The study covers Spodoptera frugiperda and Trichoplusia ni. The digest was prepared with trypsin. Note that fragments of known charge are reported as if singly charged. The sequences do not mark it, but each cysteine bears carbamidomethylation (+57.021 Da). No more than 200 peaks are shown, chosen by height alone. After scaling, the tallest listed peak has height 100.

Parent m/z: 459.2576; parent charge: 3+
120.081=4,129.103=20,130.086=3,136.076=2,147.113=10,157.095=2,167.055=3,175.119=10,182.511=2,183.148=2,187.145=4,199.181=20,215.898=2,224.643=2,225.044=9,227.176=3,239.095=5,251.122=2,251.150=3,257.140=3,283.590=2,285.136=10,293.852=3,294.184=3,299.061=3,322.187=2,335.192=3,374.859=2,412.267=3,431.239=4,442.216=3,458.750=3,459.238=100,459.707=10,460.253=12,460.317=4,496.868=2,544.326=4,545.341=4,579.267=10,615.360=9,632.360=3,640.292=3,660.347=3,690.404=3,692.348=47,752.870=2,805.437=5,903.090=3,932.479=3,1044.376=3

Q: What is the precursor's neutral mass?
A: Neutral mass: 1374.751 Da; formula: (m/z − 1.00728) × 3.

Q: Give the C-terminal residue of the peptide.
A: Lysine (K).

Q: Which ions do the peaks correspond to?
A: 120.081 is imm(F), 129.103 is y1-H2O, 130.086 is y1-NH3, 147.113 is y1, 294.184 is y2, 431.239 is y3, 544.326 is y4, 615.360 is y5, 632.360 is a6, 660.347 is b6, 932.479 is y8

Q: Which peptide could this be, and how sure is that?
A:
1. KITTTDTAIHFK - 0.99

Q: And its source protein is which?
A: Tubulin polymerization-promoting protein homolog (LOC118281743, A0A9R0DKD0, Spodoptera frugiperda), residues 84 to 95 (other genes whose proteins hold it: 2).

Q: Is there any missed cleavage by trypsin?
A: Cleavage was missed after K1, for a total of 1.

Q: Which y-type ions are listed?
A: y1, y2, y3, y4, y5 and y8.